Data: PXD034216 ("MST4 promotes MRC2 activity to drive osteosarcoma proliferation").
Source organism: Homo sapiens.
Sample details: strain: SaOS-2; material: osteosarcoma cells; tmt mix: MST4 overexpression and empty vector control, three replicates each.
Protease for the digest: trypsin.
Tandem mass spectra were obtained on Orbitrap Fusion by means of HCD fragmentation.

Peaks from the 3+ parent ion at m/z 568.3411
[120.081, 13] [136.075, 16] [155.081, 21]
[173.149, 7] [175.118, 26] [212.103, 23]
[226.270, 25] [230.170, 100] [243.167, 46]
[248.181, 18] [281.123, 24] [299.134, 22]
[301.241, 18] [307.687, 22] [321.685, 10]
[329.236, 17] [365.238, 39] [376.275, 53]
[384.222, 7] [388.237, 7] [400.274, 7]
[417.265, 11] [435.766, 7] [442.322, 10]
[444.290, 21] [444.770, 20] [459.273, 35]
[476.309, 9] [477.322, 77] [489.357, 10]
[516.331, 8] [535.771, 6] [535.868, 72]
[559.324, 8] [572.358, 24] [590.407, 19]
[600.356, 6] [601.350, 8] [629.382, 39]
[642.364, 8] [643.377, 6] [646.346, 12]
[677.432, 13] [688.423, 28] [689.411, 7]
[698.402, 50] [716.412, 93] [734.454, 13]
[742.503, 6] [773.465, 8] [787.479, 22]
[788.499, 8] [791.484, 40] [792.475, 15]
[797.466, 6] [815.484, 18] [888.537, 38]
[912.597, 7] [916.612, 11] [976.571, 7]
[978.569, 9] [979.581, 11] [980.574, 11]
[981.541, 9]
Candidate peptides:
#1 [+229.1629]-GTALGSVPGGSITK[+229.1629], near certain, 99%
Mods: a TMT 6/10/11-plex tag on the N-terminus and a TMT 6/10/11-plex tag on K14; Bond coverage: 12 of 13; From protein: Nuclear receptor corepressor 2 (NCOR2, Q9Y618); Taxon: Homo sapiens; Stretches of unproven order: G1-T2
Assignments:
[120.081, 13] [n/a] [136.075, 16] [n/a] [155.081, 21] [int(PG)]
[173.149, 7] [n/a] [175.118, 26] [n/a] [212.103, 23] [int(PGG)]
[226.270, 25] [n/a] [230.170, 100] [tag ion] [243.167, 46] [n/a]
[248.181, 18] [n/a] [281.123, 24] [n/a] [299.134, 22] [int(PGGS)]
[301.241, 18] [n/a] [307.687, 22] [n/a] [321.685, 10] [n/a]
[329.236, 17] [n/a] [365.238, 39] [n/a] [376.275, 53] [y1]
[384.222, 7] [n/a] [388.237, 7] [b2] [400.274, 7] [n/a]
[417.265, 11] [n/a] [435.766, 7] [y7-H2O(2+)] [442.322, 10] [n/a]
[444.290, 21] [n/a] [444.770, 20] [y7(2+)] [459.273, 35] [b3]
[476.309, 9] [n/a] [477.322, 77] [y2] [489.357, 10] [n/a]
[516.331, 8] [n/a] [535.771, 6] [n/a] [535.868, 72] [n/a]
[559.324, 8] [n/a] [572.358, 24] [b4] [590.407, 19] [y3]
[600.356, 6] [n/a] [601.350, 8] [n/a] [629.382, 39] [b5]
[642.364, 8] [n/a] [643.377, 6] [n/a] [646.346, 12] [n/a]
[677.432, 13] [y4] [688.423, 28] [n/a] [689.411, 7] [n/a]
[698.402, 50] [b6-H2O] [716.412, 93] [b6] [734.454, 13] [y5]
[742.503, 6] [n/a] [773.465, 8] [y6-H2O] [787.479, 22] [n/a]
[788.499, 8] [n/a] [791.484, 40] [y6] [792.475, 15] [n/a]
[797.466, 6] [b7-H2O] [815.484, 18] [b7] [888.537, 38] [y7]
[912.597, 7] [n/a] [916.612, 11] [n/a] [976.571, 7] [n/a]
[978.569, 9] [n/a] [979.581, 11] [n/a] [980.574, 11] [n/a]
[981.541, 9] [n/a]